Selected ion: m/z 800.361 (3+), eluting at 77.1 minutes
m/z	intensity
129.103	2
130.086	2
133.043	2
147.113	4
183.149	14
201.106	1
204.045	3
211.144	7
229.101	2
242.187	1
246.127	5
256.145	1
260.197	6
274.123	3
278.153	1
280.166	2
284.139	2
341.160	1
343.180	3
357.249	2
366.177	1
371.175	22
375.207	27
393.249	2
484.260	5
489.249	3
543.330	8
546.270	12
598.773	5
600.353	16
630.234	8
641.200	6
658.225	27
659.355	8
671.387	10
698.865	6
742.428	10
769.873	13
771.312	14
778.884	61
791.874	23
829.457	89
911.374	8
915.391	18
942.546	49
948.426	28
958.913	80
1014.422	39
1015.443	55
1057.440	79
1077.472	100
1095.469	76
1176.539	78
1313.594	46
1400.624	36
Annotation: 147.11 y(1), 278.15 y(2), 375.21 y(3), 489.25 y(4), 546.27 y(5), 659.36 y(6), 948.43 y(8), 1077.47 y(9), 1176.54 y(10), 1313.59 y(11), 1400.62 y(12), 211.14 b(2), 371.18 b(3), 484.26 b(4), 129.10 y(1)-H2O, 130.09 y(1)-NH3, 183.15 a(2), 343.18 a(3), 366.18 internal HVE, 133.04 C(cam) immonium
Best match: PLC(+57.02)LSNENASHVEC(+57.02)ELGNPMK
Estimated probability: 99%
Other contenders: none
PTMs: carbamidomethylation on C3 and carbamidomethylation on C14 | Bonds covered: 14 of 20 | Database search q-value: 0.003 | Protein match: Integrin alpha-7 (ITGA7, Q13683) | Residues: 779-799 | Neutral mass: 2398.061 Da

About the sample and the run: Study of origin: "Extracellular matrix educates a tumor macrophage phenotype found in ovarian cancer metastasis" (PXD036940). The sample originates from Homo sapiens. Conditions of this sample: clinical group: ovarian cancer metastasis; extract: ECM enrichment, urea solubilization, trypsin digest. Enzyme used for proteolysis: trypsin. Mass spectrometer: Q Exactive.